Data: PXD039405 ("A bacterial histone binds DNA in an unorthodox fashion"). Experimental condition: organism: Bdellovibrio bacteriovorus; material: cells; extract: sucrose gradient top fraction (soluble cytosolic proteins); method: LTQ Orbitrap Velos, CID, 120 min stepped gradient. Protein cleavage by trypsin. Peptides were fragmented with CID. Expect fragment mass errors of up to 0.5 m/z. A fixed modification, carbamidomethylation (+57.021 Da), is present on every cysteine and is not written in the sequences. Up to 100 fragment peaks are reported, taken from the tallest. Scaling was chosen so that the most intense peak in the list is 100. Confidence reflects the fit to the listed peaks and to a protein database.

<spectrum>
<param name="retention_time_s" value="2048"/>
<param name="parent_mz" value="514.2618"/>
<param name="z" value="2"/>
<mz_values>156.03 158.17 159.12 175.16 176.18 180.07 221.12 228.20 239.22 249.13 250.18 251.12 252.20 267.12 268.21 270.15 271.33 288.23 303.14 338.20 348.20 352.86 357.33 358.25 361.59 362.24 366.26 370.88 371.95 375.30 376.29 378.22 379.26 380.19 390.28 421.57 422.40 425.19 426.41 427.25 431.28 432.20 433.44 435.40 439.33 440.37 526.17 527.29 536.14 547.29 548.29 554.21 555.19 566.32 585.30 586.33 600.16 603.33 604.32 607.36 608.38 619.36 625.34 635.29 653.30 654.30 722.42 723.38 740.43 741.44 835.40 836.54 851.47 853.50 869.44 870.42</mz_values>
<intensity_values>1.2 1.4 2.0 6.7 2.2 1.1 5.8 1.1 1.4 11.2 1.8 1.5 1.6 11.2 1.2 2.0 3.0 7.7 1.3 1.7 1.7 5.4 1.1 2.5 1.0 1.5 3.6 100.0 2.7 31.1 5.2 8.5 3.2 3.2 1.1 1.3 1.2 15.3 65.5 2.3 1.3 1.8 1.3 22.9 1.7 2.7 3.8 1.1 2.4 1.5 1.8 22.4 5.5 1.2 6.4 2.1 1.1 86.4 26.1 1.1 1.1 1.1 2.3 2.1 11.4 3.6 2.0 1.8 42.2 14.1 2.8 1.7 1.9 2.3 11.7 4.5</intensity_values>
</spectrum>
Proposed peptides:
1. SAEHEVSLR (secure)
PTMs: none | Molecular formula: C42H70N14O16 | Theoretical neutral mass: 1026.5094 Da | Explained intensity: 79% | Backbone bonds with an ion: 6 of 8 | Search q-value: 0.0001 | Source protein: D-alanine--D-alanine ligase (ddl, Q6MQ94) | Residues: 15-23 | Organism: Bdellovibrio bacteriovorus | Neutral mass: 1026.509 Da | Residues whose order the peaks leave open: S1-A2, S7-L8
Annotated peaks:
175.16 y1
375.30 y3
603.33 y5
740.43 y6
869.44 y7
435.40 y7^2
425.19 b4
554.21 b5
653.30 b6
853.50 b8
358.25 y3-NH3
585.30 y5-H2O
426.41 y7-H2O^2
536.14 b5-H2O
635.29 b6-H2O
835.40 b8-H2O
625.34 a6
370.88 y6^2 or b7^2
376.29 y3 M+1
555.19 b5 M+1
604.32 y5 M+1
654.30 b6 M+1
741.44 y6 M+1
836.54 b8-H2O M+1
870.42 y7 M+1